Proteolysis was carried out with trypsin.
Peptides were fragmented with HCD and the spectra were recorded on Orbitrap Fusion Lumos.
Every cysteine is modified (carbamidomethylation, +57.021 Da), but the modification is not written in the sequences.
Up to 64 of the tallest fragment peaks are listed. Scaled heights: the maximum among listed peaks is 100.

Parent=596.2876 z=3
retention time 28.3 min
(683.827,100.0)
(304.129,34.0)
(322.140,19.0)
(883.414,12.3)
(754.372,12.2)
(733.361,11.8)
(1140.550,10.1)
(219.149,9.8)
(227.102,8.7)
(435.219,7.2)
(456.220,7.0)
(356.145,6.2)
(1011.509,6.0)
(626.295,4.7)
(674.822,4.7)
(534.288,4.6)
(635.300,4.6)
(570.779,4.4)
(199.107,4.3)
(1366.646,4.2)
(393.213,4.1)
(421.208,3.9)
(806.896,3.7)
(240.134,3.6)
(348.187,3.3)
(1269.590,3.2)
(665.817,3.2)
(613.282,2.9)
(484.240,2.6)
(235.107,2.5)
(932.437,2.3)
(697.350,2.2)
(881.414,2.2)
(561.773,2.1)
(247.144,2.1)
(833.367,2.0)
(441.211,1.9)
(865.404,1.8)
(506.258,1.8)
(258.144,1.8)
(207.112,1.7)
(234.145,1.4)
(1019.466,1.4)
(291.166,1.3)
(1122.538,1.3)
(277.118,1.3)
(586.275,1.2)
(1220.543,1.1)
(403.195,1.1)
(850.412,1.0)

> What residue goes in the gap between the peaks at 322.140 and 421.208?
The residue mass of valine (V) is 99.068, which matches the gap of 99.068.

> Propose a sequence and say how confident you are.
SSFVPEEKEGYVSGGSK
Reliability: high

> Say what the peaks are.
199.107 int(PE-CO)
207.112 int(SF-CO)
219.149 int(FV-CO)
227.102 int(PE)
234.145 y2
235.107 int(SF)
240.134 int(EK-H2O)
247.144 int(FV)
258.144 int(EK)
291.166 y3
304.129 b3-H2O
322.140 b3
348.187 y4
356.145 int(PEE)
393.213 a4
403.195 b4-H2O
421.208 b4
435.219 y5
484.240 int(PEEK)
506.258 y10++
534.288 y6
561.773 y11-H2O++
570.779 y11++
613.282 int(PEEKE)
626.295 y12-H2O++
635.300 y12++
674.822 y13-H2O++
683.827 y13++
697.350 y7
733.361 y14++
754.372 y8
806.896 y15++
850.412 y16++
865.404 y9-H2O
883.414 y9
1011.509 y10
1122.538 y11-H2O
1140.550 y11
1269.590 y12
1366.646 y13